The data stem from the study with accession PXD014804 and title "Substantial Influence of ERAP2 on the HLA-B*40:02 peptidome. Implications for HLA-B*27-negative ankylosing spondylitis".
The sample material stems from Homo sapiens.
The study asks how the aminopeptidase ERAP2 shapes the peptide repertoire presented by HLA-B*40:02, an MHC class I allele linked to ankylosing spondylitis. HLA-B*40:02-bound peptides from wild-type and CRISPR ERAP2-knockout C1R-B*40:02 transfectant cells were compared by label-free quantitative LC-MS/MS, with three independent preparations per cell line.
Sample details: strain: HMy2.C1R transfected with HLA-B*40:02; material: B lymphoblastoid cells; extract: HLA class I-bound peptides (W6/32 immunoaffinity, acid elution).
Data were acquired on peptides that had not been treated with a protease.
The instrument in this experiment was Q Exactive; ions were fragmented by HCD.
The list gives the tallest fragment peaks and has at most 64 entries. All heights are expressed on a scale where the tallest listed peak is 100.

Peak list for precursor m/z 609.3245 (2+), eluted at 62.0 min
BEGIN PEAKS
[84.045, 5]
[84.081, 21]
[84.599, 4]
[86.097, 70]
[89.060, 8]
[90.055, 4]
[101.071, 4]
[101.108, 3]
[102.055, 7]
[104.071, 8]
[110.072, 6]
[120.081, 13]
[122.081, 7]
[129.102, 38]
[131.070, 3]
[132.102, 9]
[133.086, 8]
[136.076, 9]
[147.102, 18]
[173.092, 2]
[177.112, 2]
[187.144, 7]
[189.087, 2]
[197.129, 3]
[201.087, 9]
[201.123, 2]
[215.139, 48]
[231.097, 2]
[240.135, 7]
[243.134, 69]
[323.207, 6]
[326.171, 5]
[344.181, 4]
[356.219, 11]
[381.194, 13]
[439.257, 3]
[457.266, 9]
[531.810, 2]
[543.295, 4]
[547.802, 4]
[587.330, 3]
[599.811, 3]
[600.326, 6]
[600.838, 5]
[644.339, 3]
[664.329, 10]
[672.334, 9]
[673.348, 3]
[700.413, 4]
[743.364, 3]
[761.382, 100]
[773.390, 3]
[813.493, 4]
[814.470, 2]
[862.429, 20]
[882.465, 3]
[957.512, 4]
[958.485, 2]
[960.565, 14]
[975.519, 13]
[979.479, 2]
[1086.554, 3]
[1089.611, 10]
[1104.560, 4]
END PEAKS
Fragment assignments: y1 +A (90.06); y6 (664.33); y7 +P (761.38); y7^2+ (381.19); y8 +T (862.43); y9 +L (975.52); y10 +E (1104.56); b2 +IE (243.13); b3 +L (356.22); b4 +T (457.27); y2-18 (201.09); y7-18 (743.36); y9-18 (957.51); y9-17 (958.49); y10-18 (1086.55); b4-18 (439.26); a2 (215.14); prec-18^2+ (600.33); int. PPK (323.21); int. ELT-18 (326.17); int. ELT (344.18); int. PPKGY (543.30); int. PPKGYE (672.33); Imm-E-18 (84.05); Imm-K-17 (84.08); Imm-L/I (86.10); Imm-K (101.11); Imm-E (102.06); Imm-Y (136.08)
Possible peptides:
* IELTPPKGYEA (0.99)
PTMs: none | Calculated monoisotopic mass: 1216.6340 Da | Precursor mass error: +0.4 ppm | Protein: Lethal(3)malignant brain tumor-like protein 2 (L3MBTL2, Q969R5) | Protein positions: 495-505 | Protein's organism: Homo sapiens